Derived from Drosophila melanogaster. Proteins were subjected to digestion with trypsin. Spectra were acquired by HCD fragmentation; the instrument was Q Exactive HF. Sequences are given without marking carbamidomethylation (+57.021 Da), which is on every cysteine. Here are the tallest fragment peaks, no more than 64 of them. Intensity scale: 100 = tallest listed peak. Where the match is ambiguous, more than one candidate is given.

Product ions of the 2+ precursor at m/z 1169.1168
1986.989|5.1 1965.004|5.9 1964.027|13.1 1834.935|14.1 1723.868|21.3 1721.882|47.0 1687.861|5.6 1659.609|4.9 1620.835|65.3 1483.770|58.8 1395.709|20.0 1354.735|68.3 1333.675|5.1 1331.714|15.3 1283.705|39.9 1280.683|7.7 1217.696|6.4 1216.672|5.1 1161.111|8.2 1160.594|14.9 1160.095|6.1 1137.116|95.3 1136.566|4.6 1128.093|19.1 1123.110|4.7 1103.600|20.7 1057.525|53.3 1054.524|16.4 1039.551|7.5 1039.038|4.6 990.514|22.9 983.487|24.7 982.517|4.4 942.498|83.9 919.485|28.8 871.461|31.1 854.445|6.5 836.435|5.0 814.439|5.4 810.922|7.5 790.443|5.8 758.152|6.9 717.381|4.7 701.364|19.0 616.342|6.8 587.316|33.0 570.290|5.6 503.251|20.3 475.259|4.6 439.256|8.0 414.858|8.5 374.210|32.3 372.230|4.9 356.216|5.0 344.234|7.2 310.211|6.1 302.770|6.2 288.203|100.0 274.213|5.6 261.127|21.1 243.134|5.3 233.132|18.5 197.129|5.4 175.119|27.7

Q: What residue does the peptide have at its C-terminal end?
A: Residue: arginine (R).

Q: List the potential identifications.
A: M[Oxidation]LLELTHEAIIDAGLNPSDLR
Confidence in the match: strong

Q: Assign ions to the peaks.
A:
175.119 → y1
197.129 → b2-CH4SO
233.132 → a2
243.134 → int LE
261.127 → b2
288.203 → y2
310.211 → b3-CH4SO
356.216 → int LLE
374.210 → b3
439.256 → b4-CH4SO
475.259 → a4
503.251 → b4
570.290 → y5-NH3
587.316 → y5
616.342 → b5
701.364 → y6
717.381 → b6
790.443 → b7-CH4SO
810.922 → y15++
814.439 → y7
836.435 → b7-H2O
854.445 → b7
871.461 → y8
919.485 → b8-CH4SO
942.498 → y9
982.517 → y18++
983.487 → b8
1039.038 → y19++
1054.524 → b9
1057.525 → y10
1137.116 → prec-CH4SO++
1160.095 → prec-H2O++
1160.594 → prec-NH3++
1280.683 → b11
1283.705 → y12
1331.714 → b12-CH4SO
1354.735 → y13
1395.709 → b12
1483.770 → y14
1620.835 → y15
1721.882 → y16
1834.935 → y17
1964.027 → y18

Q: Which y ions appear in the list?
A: y1, y2, y5, y6, y7, y8, y9, y10, y12, y13, y14, y15, y16, y17, y18 and y19.

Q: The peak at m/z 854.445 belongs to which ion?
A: The identity of the m/z 854.445 peak is b7: the first 7 residues (MLLELTH), charge 1+.

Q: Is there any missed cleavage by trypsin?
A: The peptide contains none.

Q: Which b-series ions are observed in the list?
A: b2, b3, b4, b5, b6, b7, b8, b9, b11 and b12.